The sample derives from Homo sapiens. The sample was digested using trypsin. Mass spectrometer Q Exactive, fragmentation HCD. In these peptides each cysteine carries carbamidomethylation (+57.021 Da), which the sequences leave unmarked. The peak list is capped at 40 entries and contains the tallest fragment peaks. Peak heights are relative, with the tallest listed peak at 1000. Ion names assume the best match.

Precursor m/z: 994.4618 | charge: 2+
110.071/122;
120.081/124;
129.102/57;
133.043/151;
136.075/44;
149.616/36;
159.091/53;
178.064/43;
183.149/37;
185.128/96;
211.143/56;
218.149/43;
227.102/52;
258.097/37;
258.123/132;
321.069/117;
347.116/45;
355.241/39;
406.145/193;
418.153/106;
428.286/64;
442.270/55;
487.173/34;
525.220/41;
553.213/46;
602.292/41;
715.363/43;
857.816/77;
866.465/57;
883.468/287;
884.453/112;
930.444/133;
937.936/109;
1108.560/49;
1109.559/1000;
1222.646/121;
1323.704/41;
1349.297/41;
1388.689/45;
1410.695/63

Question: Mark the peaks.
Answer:
m/z 133.043: immonium C(cam)
m/z 159.091: immonium W
m/z 183.149: int LP-CO
m/z 185.128: y1
m/z 211.143: int LP
m/z 227.102: int PE
m/z 258.123: b2
m/z 321.069: int CC
m/z 347.116: int WC
m/z 418.153: b3
m/z 442.270: y4
m/z 602.292: y5
m/z 883.468: y8
m/z 1109.559: y10
m/z 1222.646: y11
m/z 1323.704: y12

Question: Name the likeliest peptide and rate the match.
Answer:
  AWCCSTLPEPAICGISR[+10.0083] | good

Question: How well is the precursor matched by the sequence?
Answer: Taking 994.4567 as the calculated m/z, the error equals +5.1 ppm.

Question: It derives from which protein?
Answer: N-acetyltransferase ESCO1 (ESCO1, Q5FWF5), residues 755 to 771.

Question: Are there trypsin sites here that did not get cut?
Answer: None were missed.

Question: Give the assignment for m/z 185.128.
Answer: The ion y1 accounts for m/z 185.128: the last residue (R), charge 1+.